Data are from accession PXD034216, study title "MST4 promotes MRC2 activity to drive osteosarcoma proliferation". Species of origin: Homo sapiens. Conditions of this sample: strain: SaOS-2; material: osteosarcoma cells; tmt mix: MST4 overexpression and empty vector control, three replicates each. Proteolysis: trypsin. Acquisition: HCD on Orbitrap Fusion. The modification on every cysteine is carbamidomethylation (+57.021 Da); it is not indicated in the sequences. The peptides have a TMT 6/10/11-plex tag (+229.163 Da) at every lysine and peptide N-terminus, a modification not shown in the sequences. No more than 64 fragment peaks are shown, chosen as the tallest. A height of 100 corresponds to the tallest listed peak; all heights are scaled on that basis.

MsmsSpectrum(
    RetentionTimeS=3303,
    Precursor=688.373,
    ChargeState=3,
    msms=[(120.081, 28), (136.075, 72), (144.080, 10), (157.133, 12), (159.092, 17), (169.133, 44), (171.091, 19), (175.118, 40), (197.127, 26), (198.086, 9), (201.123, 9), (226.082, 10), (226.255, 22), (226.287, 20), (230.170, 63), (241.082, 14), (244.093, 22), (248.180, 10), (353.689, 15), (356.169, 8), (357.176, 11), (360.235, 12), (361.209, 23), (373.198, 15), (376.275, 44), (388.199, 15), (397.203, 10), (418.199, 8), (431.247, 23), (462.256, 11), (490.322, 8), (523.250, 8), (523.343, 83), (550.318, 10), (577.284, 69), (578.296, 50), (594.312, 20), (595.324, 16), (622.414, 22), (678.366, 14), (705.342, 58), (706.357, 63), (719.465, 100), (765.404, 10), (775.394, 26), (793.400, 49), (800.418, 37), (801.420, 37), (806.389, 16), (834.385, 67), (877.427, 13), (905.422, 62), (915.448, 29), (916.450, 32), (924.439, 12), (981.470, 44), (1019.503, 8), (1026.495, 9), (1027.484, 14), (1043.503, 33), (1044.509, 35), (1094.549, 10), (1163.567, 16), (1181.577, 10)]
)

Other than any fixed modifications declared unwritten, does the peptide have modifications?
No modifications to list.

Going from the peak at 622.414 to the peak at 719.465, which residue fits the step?
The gap equals 97.051 and corresponds to proline (P), which has a residue mass of 97.053.

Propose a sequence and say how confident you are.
{"SGGFQSMGLSYPVFK": "firm"}

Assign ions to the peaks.
Imm-F (120.081), Imm-Y (136.075), cleaved tag (230.170), y4 2+ (360.235), y1 (376.275), b3 (431.247), y2 (523.343), y3 (622.414), y4 (719.465), a6 (765.404), b6-H2O (775.394), b6 (793.400), b7 (924.439), b8 (981.470), b9 (1094.549), b10-H2O (1163.567), b10 (1181.577)

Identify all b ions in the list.
b3, b6, b7, b8, b9 and b10.

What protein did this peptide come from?
ATP-dependent RNA helicase DDX54 (DDX54, Q8TDD1), residues 95 to 109.

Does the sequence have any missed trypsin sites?
No missed sites.